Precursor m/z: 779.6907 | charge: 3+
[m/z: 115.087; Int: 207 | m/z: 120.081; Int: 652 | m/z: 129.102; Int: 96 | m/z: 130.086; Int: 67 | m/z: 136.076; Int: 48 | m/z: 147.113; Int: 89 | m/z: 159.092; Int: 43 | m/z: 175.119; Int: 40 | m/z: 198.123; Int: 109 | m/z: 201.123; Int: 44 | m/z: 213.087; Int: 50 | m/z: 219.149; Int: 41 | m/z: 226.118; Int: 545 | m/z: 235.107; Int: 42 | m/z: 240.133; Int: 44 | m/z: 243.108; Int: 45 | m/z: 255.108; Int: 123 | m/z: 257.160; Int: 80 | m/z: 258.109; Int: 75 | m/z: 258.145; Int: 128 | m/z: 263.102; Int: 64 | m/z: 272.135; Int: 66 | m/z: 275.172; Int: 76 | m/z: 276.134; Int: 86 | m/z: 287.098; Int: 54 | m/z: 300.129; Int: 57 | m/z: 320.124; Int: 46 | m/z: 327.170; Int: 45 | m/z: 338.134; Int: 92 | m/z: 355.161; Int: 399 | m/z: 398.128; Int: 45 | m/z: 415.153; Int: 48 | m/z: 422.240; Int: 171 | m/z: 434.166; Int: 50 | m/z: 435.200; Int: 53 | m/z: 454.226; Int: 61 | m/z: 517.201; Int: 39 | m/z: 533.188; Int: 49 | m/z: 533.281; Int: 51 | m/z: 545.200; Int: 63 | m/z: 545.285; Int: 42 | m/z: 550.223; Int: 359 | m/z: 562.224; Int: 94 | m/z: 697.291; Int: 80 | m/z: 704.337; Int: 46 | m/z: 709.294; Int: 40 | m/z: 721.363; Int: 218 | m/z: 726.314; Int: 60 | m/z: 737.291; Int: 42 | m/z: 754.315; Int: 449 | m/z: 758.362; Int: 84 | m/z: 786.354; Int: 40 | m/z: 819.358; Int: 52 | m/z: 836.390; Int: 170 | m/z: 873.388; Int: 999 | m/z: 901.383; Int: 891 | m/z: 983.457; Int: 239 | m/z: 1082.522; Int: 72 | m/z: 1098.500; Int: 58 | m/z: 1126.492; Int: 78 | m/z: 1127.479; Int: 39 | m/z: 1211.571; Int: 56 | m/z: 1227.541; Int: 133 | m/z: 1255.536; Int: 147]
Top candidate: DRYDFGFPQEVFDGNQFQK
Probability correct: 99%
Modified residues: none
Calculated mass: 2336.0498 Da
Bond coverage: 14 of 18
Neutral mass: 2336.050 Da
Annotation: a7 = 873.388, b7 = 901.383, immonium F = 120.081, int(PQ) = 226.118, b6 = 754.315, int(PQE) = 355.161, b4 = 550.223, y8 = 983.457, y6 = 721.363, y3 = 422.240, y7 = 836.390, b10 = 1255.536, a10 = 1227.541, y2-NH3 = 258.145, b2-NH3 = 255.108, int(PQ-CO) = 198.123, y1-H2O = 129.102, y1 = 147.113, int(QF) = 276.134, y2-H2O = 257.160, b5 = 697.291, b9 = 1126.492, y2 = 275.172, int(QE) = 258.109, y9 = 1082.522, y1-NH3 = 130.086, b2 = 272.135, int(DF) = 263.102, int(PQEV) = 454.226, a9 = 1098.500, int(GNQ) = 300.129, y10 = 1211.571, int(DGN) = 287.098, b3 = 435.200, y7-NH3 = 819.358, int(FDGN) = 434.166, immonium Y = 136.076, y6-NH3 = 704.337, int(DFG) = 320.124, int(NQ) = 243.108, int(DF-CO) = 235.107, b6-NH3 = 737.291

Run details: Sample conditions: run type: standard. Method used for fragmentation: HCD. These are synthetic peptides, not a digest.